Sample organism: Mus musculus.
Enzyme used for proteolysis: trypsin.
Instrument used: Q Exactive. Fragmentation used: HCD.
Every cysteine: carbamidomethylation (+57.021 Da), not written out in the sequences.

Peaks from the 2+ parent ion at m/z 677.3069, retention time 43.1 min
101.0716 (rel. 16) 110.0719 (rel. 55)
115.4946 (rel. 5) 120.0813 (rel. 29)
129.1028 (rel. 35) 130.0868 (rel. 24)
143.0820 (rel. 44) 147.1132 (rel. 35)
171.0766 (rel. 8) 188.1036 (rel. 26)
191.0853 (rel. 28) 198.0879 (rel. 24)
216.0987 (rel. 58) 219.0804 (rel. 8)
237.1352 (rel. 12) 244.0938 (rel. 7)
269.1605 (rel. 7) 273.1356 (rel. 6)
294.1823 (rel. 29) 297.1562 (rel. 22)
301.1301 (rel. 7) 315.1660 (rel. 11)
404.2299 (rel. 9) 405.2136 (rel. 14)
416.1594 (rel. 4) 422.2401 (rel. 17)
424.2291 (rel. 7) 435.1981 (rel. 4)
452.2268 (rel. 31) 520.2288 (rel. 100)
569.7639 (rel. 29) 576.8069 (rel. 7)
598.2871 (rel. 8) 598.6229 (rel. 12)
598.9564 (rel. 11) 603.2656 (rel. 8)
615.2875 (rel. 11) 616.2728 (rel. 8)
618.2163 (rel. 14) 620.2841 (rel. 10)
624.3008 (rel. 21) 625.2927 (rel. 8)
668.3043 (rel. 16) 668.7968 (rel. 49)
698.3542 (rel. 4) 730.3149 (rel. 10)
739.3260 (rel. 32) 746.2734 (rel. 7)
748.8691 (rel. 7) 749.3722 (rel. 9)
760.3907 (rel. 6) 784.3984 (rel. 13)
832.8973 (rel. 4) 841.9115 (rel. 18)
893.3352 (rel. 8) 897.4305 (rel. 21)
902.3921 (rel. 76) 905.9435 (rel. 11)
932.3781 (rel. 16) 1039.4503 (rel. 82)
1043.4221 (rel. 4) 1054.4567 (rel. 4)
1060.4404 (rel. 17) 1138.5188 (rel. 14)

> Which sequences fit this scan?
NTVHYDSDQFK (99%)

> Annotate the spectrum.
101.0716	Imm-Q
110.0719	Imm-H
120.0813	Imm-F
129.1028	y1-H2O
130.0868	y1-NH3
147.1132	y1
188.1036	a2
198.0879	b2-H2O
216.0987	b2
237.1352	int VH
244.0938	int DQ
273.1356	int HY-CO
294.1823	y2
297.1562	b3-H2O
301.1301	int HY
315.1660	b3
404.2299	y3-H2O
405.2136	y3-NH3
416.1594	int HYD
422.2401	y3
424.2291	a4
435.1981	b4-NH3
452.2268	b4
520.2288	y8 2+
569.7639	y9 2+
615.2875	b5
620.2841	y10 2+
624.3008	y5
668.3043	precursor-H2O 2+
668.7968	precursor-NH3 2+
730.3149	b6
739.3260	y6
902.3921	y7
932.3781	b8
1039.4503	y8
1060.4404	b9
1138.5188	y9

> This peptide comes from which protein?
Cytochrome P450 2F2 (Cyp2f2, P33267), residues 393 to 403.

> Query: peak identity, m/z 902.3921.
At m/z 902.3921: y7, corresponding to the last 7 residues (YDSDQFK), charge 1+.

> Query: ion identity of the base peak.
Peak at m/z 520.2288, assigned y8 2+: the last 8 residues (HYDSDQFK), charge 2+.